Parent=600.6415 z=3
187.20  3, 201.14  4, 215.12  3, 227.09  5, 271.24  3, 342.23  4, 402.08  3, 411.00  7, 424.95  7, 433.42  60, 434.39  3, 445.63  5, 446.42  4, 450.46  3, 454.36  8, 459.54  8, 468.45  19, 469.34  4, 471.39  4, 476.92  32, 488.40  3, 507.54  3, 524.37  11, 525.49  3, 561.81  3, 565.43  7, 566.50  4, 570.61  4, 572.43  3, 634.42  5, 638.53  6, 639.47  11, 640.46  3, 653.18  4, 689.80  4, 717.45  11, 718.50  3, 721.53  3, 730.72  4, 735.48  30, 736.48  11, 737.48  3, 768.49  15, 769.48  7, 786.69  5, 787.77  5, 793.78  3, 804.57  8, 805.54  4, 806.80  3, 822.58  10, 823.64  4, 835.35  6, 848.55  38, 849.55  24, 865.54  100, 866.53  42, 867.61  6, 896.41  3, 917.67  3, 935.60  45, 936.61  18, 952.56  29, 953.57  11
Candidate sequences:
1) LGGKDYTLSPEDYTLK - 0.99
PTMs: none
Molecular formula: C81H126N18O28
Mass error: +2.1 ppm
Intensity explained: 77%
Cleavages seen: 8 of 15
Precursor neutral mass: 1798.903 Da
Order taken from the database: L1-D5, Y13-K16
Annotation: b8++ = 424.95; y7++ = 433.42; b5-NH3 = 454.36; b9-H2O++ = 459.54; b9++ = 468.45; b5 = 471.39; y8++ = 476.92; y4 = 524.37; y4 isotope = 525.49; b6 = 634.42; y5 = 639.47; y5 isotope = 640.46; b7-H2O = 717.45; b7 = 735.48; b7 isotope = 736.48; y6 = 768.49; y6 isotope = 769.48; b8 = 848.55; b8 isotope = 849.55; y7 = 865.54; y7 isotope = 866.53; b9 = 935.60; b9 isotope = 936.61; y8 = 952.56; y8 isotope = 953.57

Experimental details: Organism(s): Ovis aries. Granulosa cells lysed in SDS buffer; 50 µg protein run on SDS-PAGE, cut into 4 strips, in-gel reduced, alkylated, trypsin digested, C18 cleaned; nanoLC (C18, 90 min gradient) on LTQ Orbitrap Velos Pro, positive DDA top-20 CID. Experimental condition: strain: Ile-de-France; material: granulosa cells from preovulatory follicles; fraction: gel band 3. The proteins had been digested by trypsin. Source instrument: LTQ Orbitrap Velos. Fragment m/z values are accurate only to about 0.5.